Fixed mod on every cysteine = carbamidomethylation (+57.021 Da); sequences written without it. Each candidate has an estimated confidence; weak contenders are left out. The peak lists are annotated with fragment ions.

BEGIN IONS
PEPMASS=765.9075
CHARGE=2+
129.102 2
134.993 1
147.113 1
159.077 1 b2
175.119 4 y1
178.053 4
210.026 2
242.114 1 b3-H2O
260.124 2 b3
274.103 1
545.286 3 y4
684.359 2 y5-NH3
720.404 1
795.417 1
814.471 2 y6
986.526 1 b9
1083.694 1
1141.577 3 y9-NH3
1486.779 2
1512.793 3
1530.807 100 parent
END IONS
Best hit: SATLSQEIRPICR
Estimated probability: 90%
Modifications: only the fixed ones; Formula: C63H111N21O21S; Calculated monoisotopic mass: 1529.7984 Da; Matched intensity: 86%; Bond coverage: 5 of 12; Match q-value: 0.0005; Species: Saccharomyces cerevisiae; Peptide ends: one end was not made by the enzyme; Order not fixed by the main ion series: S1-A2, L4-E7, I8-R9, P10-C12

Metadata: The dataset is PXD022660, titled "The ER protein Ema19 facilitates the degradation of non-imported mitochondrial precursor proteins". Species listed for the study: Chlamydomonas reinhardtii and Saccharomyces cerevisiae. Conditions of this sample: material: cell lysate; medium: full medium with 2% glucose; extract: GFP-Trap co-immunoprecipitation, on-bead tryptic digest. Digestion of the proteins employed trypsin. Note that the instrument was Q Exactive HF. The software merged each recognised isotope cluster into one peak at charge 1.